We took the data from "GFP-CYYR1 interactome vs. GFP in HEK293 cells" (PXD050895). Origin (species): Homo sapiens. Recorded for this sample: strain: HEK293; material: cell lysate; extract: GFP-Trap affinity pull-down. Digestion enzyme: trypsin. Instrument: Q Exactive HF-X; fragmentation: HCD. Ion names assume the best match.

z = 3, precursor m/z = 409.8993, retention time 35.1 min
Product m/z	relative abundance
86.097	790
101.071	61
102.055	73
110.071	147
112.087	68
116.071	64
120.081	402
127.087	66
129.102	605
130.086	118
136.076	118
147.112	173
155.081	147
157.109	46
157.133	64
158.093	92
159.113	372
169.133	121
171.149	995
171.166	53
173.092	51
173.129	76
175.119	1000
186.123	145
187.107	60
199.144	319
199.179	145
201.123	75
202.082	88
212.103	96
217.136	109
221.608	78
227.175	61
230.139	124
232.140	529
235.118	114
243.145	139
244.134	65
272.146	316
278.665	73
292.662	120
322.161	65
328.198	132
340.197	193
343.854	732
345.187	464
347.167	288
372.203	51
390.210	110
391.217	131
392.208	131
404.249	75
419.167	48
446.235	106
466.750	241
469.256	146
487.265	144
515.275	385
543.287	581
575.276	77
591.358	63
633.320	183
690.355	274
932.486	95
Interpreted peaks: 112.087 -> imm. R-NH3; 120.081 -> imm. F; 127.087 -> int PG-CO; 155.081 -> int PG; 157.109 -> y1-H2O; 158.093 -> y1-NH3; 171.149 -> a2; 175.119 -> y1; 186.123 -> int GK; 199.144 -> b2; 212.103 -> int PGG; 232.140 -> y2; 243.145 -> int GGK; 272.146 -> y5²⁺; 340.197 -> int PGGK; 343.854 -> y10³⁺; 347.167 -> y3; 390.210 -> int GGKF; 446.235 -> y4; 466.750 -> y9²⁺; 487.265 -> int PGGKF; 515.275 -> y10²⁺; 543.287 -> y5; 690.355 -> y6; 932.486 -> y9
Match: VVPGGKFPVDGR (firm, 99%)
Formula: C56H90N16O15
Theoretical neutral mass: 1226.6772 Da
Precursor error: -0.9 ppm
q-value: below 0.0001
Organism: Homo sapiens
Order taken from the database: G4-K6